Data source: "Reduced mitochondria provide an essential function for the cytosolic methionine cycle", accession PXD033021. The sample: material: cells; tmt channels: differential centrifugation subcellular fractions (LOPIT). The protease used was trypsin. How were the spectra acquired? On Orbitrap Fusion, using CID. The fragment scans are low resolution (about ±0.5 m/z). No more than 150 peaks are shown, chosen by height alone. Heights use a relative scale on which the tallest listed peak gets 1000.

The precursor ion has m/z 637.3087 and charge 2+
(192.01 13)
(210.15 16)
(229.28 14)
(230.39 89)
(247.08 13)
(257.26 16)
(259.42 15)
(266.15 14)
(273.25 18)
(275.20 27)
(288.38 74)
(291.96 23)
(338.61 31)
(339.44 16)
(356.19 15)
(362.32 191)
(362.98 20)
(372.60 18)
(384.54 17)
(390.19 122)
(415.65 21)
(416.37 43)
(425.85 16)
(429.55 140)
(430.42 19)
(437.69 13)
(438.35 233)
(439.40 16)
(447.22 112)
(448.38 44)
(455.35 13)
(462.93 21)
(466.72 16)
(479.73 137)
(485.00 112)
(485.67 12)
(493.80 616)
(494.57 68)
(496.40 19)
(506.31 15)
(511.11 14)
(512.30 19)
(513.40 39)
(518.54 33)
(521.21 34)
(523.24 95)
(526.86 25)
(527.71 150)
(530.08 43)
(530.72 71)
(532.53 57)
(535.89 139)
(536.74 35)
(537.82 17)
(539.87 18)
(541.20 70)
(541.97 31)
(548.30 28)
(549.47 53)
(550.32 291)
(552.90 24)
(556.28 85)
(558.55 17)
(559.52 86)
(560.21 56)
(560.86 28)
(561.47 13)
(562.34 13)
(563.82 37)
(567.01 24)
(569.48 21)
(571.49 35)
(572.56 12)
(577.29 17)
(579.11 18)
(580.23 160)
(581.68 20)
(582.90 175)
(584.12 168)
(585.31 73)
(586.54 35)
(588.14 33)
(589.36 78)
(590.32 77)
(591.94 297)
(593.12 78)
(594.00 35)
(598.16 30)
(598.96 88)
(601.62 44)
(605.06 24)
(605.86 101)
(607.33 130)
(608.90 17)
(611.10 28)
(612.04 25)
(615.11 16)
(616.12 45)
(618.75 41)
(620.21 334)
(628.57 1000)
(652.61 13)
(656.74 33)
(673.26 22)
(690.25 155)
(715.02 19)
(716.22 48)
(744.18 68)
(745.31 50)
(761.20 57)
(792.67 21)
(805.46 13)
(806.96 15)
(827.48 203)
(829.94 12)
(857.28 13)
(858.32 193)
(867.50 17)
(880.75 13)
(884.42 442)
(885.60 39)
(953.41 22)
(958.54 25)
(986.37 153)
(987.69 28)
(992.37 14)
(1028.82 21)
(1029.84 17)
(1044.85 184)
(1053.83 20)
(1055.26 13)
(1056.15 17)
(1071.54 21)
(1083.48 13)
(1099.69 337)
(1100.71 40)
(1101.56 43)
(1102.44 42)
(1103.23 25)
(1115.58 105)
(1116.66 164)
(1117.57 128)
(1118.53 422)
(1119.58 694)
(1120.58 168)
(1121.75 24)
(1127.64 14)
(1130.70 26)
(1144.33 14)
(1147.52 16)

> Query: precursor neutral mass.
Multiplying (m/z − 1.00728) by 2 gives a neutral mass of 1272.603 Da.

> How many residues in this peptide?
It contains 8 residues.

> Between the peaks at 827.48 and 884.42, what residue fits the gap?
gap=56.94; residue=glycine (G); residue mass=57.02

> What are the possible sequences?
[+229.1629]-C[+57.0215]GHC[+57.0215]NQLR [0.99]

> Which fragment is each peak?
288.38 y2; 416.37 y3; 690.25 y5; 827.48 y6; 884.42 y7; 390.19 b1; 447.22 b2; 744.18 b4; 858.32 b5; 986.37 b6; 493.80 b6++; 1099.69 b7; 550.32 b7++; 673.26 y5-NH3; 362.32 a1; 556.28 a3; 628.57 prec-H2O++; 448.38 b2 13C; 885.60 y7 13C; 1100.71 b7 13C

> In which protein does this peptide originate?
Ubiquitin-60S ribosomal protein L40 (PAPYR_2168, A0ABQ8UVH7), residues 115 to 122.